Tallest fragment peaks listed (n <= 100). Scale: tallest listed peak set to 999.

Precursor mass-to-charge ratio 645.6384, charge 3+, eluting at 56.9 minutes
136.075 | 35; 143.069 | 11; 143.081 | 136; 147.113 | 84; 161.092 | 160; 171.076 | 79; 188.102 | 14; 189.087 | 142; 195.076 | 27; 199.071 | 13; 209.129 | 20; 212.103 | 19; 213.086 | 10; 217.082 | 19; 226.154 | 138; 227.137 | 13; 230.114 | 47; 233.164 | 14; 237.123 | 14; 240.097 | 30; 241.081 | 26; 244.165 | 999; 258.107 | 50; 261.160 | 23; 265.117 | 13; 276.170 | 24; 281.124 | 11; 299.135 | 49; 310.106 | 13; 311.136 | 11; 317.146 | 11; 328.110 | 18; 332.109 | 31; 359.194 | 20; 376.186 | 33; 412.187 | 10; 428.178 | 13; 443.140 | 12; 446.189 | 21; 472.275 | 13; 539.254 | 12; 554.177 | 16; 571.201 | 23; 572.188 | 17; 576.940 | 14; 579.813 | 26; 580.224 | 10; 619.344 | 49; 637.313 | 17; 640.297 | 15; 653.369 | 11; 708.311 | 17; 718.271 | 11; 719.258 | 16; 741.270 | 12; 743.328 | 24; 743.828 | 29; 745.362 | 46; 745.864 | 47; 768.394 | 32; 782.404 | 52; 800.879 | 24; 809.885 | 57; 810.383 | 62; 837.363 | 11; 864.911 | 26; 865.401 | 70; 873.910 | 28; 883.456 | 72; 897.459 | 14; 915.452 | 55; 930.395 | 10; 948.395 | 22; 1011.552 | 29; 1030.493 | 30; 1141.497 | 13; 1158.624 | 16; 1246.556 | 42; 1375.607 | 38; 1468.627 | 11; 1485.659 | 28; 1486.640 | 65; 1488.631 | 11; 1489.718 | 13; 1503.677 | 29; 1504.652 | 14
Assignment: STQESEDFKTYFLDPK
Probability: 0.99
Modified residues: none | Theoretical neutral mass: 1933.8945 Da | Precursor error: -0.6 ppm | Share of listed intensity explained: 75% | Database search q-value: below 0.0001 | Organism: Bos taurus | Residues whose order the peaks leave open: S1-T2, S5-D7
Peak annotations: imm Y at 136.08, y1 at 147.11, a2 at 161.09, b2-H2O at 171.08, b2 at 189.09, ES-H2O internal at 199.07, TQ-H2O internal at 212.10, DP internal at 213.09, ES internal at 217.08, y2-H2O at 226.15, y2-NH3 at 227.14, TQ internal at 230.11, FL-CO internal at 233.16, TY-CO internal at 237.12, QE-H2O internal at 240.10, y2 at 244.17, QE internal at 258.11, FL internal at 261.16, TY internal at 265.12, FK internal at 276.17, b3-H2O at 299.14, YF internal at 311.14, b3 at 317.15, SED internal at 332.11, y3 at 359.19, FLD internal at 376.19, TYF internal at 412.19, b4-H2O at 428.18, b4 at 446.19, y4 at 472.28, y9^2 at 579.81, y5 at 619.34, y12^2 at 745.36, y12^2+i at 745.86, y6 at 782.40, y13-H2O^2 at 800.88, y13^2 at 809.89, y13^2+i at 810.38, b14-H2O^2 at 837.36, y14-H2O^2 at 864.91, y14-NH3^2 at 865.40, y14^2 at 873.91, y7 at 883.46, y8 at 1011.55, y9 at 1158.62, y12 at 1489.72

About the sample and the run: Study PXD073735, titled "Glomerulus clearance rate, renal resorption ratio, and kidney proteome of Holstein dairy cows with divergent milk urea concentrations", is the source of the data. The biological source of the sample is Bos taurus. Sample conditions: strain: German Holstein; material: kidney cortex and medulla; medium: total mixed ration, 15% crude protein. Proteins were cut into peptides with trypsin. What were the spectra measured on? Q Exactive HF.